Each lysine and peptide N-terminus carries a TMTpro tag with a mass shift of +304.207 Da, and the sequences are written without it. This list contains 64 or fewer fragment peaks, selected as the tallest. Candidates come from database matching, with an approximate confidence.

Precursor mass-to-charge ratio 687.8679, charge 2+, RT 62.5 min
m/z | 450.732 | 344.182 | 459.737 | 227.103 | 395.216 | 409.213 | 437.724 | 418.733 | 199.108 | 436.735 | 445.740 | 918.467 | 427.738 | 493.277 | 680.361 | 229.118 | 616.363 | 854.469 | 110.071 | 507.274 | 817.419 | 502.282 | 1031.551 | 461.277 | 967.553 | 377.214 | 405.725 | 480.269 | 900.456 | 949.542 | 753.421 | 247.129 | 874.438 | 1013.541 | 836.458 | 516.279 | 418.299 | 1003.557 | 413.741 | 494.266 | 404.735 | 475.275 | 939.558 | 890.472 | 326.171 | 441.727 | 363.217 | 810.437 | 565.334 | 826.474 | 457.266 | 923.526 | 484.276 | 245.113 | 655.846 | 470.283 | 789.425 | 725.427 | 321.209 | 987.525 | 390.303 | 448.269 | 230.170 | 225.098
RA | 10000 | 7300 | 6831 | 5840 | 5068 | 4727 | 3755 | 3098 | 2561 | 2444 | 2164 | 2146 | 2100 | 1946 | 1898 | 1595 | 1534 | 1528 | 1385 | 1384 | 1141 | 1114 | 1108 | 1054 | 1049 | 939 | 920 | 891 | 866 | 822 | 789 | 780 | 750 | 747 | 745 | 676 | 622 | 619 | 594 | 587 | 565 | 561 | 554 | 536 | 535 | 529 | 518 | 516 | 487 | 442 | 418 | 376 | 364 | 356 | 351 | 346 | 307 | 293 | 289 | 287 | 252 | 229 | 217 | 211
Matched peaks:
450.732	b5-H2O^2+
344.182	y3
459.737	b5^2+
227.103	int. PE
409.213	b4^2+
199.108	int. PE-CO
918.467	b5
680.361	b3
229.118	y2-H2O
616.363	b3-CH4SO
854.469	b5-CH4SO
110.071	imm. H
507.274	b6-H2O^2+
817.419	b4
1031.551	b6
967.553	b6-CH4SO
900.456	b5-H2O
753.421	b4-CH4SO
247.129	y2
1013.541	b6-H2O
516.279	b6^2+
418.299	b1
1003.557	a6
890.472	a5
326.171	y3-H2O
565.334	b2
457.266	y4
789.425	a4
390.303	a1
Rank 1: LM[Oxidation]DHTIPEV
How sure: confident, 99%
Modifications: oxidation on M2
Chemical formula: C54[13C]7H100N12[15N]2O19S
Monoisotopic mass: 1373.7185 Da
Error: +2.0 ppm
Bonds covered: 7 of 8
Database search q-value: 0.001
Protein: Syntenin-1 (SDCBP, O00560)
Residues whose order the peaks leave open: E8-V9

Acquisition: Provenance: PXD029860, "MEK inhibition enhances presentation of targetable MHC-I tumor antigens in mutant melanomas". The origin of the sample is Homo sapiens. MHC-I peptide immunoprecipitation from melanoma cell lines treated with MEK inhibitors (binimetinib or trametinib), multiplexed quantitative LC-MS/MS on Orbitrap Q Exactive HF-X or Orbitrap Exploris 480. Recorded for this sample: strain: SK-MEL-5; material: melanoma cells. Enzymatic digestion was performed using trypsin. MS instrument: Orbitrap Exploris 480 | fragmentation: HCD.